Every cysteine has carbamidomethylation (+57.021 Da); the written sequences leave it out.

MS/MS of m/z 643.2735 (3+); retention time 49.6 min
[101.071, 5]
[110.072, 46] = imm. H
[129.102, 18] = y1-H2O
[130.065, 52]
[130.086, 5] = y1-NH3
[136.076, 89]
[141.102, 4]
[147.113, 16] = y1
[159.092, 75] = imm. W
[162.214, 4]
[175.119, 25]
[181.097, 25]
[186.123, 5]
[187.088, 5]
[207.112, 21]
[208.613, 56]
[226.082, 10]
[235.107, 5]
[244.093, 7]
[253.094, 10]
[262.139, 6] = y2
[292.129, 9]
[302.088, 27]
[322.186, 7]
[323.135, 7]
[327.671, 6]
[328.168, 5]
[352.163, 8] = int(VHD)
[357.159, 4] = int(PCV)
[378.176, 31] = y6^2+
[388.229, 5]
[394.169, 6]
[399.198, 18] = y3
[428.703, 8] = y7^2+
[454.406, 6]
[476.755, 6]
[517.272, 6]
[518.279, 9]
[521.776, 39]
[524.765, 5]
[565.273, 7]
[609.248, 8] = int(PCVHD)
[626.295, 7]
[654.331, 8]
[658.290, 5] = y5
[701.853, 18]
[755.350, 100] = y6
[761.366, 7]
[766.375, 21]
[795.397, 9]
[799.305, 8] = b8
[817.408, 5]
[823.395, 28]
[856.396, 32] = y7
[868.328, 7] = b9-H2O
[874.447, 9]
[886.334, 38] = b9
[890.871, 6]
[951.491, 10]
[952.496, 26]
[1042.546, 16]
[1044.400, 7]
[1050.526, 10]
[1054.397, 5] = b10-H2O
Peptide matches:
1. HM(+15.99)GLGGDDSWTPCVHDK 99%
Mods: oxidation on M2; Elemental formula: C80H118N24O28S2; Bond coverage: 8 of 16; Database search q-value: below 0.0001; Order not fixed by the main ion series: H1-D8, C13-V14
Looks chimeric with: ENPALQDEIEK, 2+, precursor 643.32. Ions: b2 244.09, y4 518.28, y6 761.37, y7 874.45, y9 1042.55

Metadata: Sample: Arabidopsis thaliana. Sample conditions: strain: Columbia-0; genotype: wild type. enzyme=trypsin. Spectra were recorded on Q Exactive HF using HCD fragmentation.